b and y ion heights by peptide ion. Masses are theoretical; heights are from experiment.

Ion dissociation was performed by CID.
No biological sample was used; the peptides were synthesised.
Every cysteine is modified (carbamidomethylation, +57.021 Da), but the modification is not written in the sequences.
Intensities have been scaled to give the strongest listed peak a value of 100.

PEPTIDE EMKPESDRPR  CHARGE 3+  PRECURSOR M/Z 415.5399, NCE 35
175.119 3 y1
195.096 1 b3^2
214.640 22 y3^2
261.090 1 b2
272.154 3 y4^2
272.172 3 y2
315.670 43 y5^2
351.660 1 b6^2
380.191 4 y6^2
409.173 15 b7^2
428.273 1 y3
428.717 100 y7^2
486.238 1 b4
487.224 1 b8^2
492.765 7 y8^2
535.750 1 b9^2
543.300 1 y4
558.285 2 y9^2
615.281 3 b5
630.332 1 y5
759.374 1 y6
817.340 1 b7
1070.494 1 b9

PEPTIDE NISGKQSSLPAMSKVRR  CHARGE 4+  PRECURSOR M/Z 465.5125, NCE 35
166.114 1 y2^2
175.119 1 y1
186.799 1 y4^3
215.648 1 y3^2
215.810 1 y5^3
228.134 4 b2
259.490 1 y6^3
279.695 1 y4^2
283.169 1 y7^3
314.674 1 b6^2
315.166 1 b3
315.520 4 y8^3
323.211 1 y5^2
331.220 1 y2
353.215 1 y9^3
358.190 1 b7^2
372.188 1 b4
382.225 1 y10^3
388.732 1 y6^2
401.706 1 b8^2
411.236 1 y11^3
424.250 1 y7^2
430.288 1 y3
458.248 1 b9^2
472.777 9 y8^2
496.621 1 y13^3
500.283 1 b5
510.277 1 b15^3
515.628 4 y14^3
542.293 1 b11^2
544.638 100 y15^3
558.383 1 y4
562.310 1 b16^3
572.835 1 y10^2
582.333 1 y16^3
607.814 1 b12^2
616.351 1 y11^2
628.341 1 b6
645.415 1 y5
651.330 1 b13^2
680.380 1 y12^2
715.373 1 b7
715.377 1 b14^2
776.456 1 y6
802.405 1 b8
847.493 1 y7
915.489 1 b9

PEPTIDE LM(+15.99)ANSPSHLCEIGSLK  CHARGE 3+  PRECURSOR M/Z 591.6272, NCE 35
259.171 1 y5^2
260.197 1 y2
261.127 4 b2
332.164 2 b3
347.229 1 y3
403.707 1 y7^2
404.250 1 y4
427.695 1 b8^2
446.207 1 b4
460.250 1 y8^2
484.237 1 b9^2
517.334 2 y5
528.779 2 y9^2
533.239 2 b5
620.821 8 y11^2
628.774 2 b11^2
630.292 1 b6
646.377 1 y6
664.337 8 y12^2
685.316 1 b12^2
713.826 1 b13^2
717.324 1 b7
721.359 13 y13^2
756.877 100 y14^2
757.342 100 b14^2
806.408 3 y7
813.884 1 b15^2
830.395 14 y15^2
854.383 1 b8
919.492 2 y8
967.467 1 b9
1056.551 1 y9
1127.497 1 b10
1143.583 1 y10
1240.635 1 y11
1256.540 1 b11
1327.667 1 y12
1426.645 1 b13

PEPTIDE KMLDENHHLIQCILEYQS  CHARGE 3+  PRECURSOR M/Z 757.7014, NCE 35
234.108 1 y2
260.143 1 b2
309.152 1 b5^2
373.227 1 b3
397.172 3 y3
488.254 2 b4
503.232 1 b8^2
526.214 2 y4
559.774 3 b9^2
616.316 7 b10^2
617.296 2 b5
639.298 2 y5
680.346 23 b11^2
702.353 1 y11^2
731.339 2 b6
760.361 1 b12^2
770.882 1 y12^2
816.903 18 b13^2
827.904 1 y13^2
868.398 1 b7
873.445 37 b14^2
892.425 1 y14^2
912.413 1 y7
937.966 100 b15^2
949.939 1 y15^2
1005.457 3 b8
1006.481 2 y16^2
1019.498 56 b16^2
1040.472 1 y8
1072.001 1 y17^2
1083.527 5 b17^2
1118.541 1 b9
1153.556 1 y9
1231.625 1 b10
1266.640 1 y10

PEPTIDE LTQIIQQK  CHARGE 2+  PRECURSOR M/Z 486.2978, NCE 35
215.139 28 b2
258.661 7 y4^2
275.171 12 y2
315.203 1 y5^2
343.198 25 b3
403.230 50 y3
429.756 34 y7^2
456.282 46 b4
516.314 83 y4
569.366 33 b5
629.398 77 y5
697.424 10 b6
757.457 100 y6
825.483 11 b7
858.504 9 y7

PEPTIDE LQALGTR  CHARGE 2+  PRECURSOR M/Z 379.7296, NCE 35
175.119 1 y1
223.640 1 y4^2
242.150 45 b2
259.158 1 y5^2
276.167 1 y2
313.187 13 b3
323.188 5 y6^2
333.188 13 y3
426.271 5 b4
446.272 16 y4
483.293 1 b5
517.309 100 y5
584.340 1 b6
645.368 3 y6